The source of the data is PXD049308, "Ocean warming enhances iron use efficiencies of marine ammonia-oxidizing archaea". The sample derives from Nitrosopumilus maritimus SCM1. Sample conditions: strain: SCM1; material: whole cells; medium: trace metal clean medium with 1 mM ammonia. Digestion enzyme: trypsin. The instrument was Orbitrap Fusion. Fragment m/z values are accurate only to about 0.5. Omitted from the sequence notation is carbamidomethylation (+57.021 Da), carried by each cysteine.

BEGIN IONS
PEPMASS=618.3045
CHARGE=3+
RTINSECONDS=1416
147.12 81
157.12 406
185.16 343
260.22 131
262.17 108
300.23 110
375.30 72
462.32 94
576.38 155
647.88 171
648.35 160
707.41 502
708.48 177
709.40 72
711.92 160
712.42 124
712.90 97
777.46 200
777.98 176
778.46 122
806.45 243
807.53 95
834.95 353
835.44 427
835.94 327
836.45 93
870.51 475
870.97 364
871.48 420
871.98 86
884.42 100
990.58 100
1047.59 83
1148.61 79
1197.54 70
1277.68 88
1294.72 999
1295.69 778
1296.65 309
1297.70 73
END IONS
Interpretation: IADMKPGGNYVMNSLDK
Match probability: 99%
Alternatives: none
Modifications: none; Molecular formula: C79H129N21O26S2; Theoretical neutral mass: 1851.8859 Da; Matched intensity: 65%; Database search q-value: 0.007; Species: Nitrosopumilus maritimus; Precursor neutral mass: 1851.892 Da; Cleavage: one end was not made by the enzyme; Order taken from the database: G7-N9
Fragment matches: y1 147.12 | a2 157.12 | b2 185.16 | y2 262.17 | b3 300.23 | y3 375.30 | y4 462.32 | y5 576.38 | y12(2+) 647.88 | y6 707.41 | y6+i 708.48 | y13(2+) 711.92 | y14(2+) 777.46 | y7 806.45 | y7+i 807.53 | y15(2+) 834.95 | y16(2+) 870.51 | b9 884.42 | b10 1047.59 | y11 1197.54 | b12 1277.68 | y12 1294.72 | y12+i 1295.69